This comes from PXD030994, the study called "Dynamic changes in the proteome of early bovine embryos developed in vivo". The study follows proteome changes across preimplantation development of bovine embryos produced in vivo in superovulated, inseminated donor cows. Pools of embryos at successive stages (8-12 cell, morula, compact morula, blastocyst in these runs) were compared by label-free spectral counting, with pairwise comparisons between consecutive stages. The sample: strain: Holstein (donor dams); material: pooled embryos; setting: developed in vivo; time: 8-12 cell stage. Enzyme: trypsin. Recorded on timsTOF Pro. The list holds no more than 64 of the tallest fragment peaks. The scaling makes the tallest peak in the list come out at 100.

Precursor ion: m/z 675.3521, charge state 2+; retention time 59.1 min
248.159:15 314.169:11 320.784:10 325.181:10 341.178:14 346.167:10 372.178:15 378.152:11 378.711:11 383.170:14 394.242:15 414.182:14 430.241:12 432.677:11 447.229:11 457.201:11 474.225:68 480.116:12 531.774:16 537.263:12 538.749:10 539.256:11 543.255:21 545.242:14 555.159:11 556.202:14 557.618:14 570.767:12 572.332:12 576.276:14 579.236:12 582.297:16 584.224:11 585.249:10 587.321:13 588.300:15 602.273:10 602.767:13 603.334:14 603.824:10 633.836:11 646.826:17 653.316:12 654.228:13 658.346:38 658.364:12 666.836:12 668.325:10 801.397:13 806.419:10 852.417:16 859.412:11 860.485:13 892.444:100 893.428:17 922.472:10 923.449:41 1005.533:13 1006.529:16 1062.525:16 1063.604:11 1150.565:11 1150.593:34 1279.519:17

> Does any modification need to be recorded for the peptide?
None to report.

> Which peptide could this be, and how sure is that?
VTSGISFAIPSDR (confidence 99%)

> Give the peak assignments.
457.201 [y4-NH3], 474.225 [y4], 531.774 [y10++], 587.321 [y5], 658.346 [y6], 666.836 [parent-NH3++], 892.444 [y8], 1005.533 [y9], 1006.529 [y9 isotope]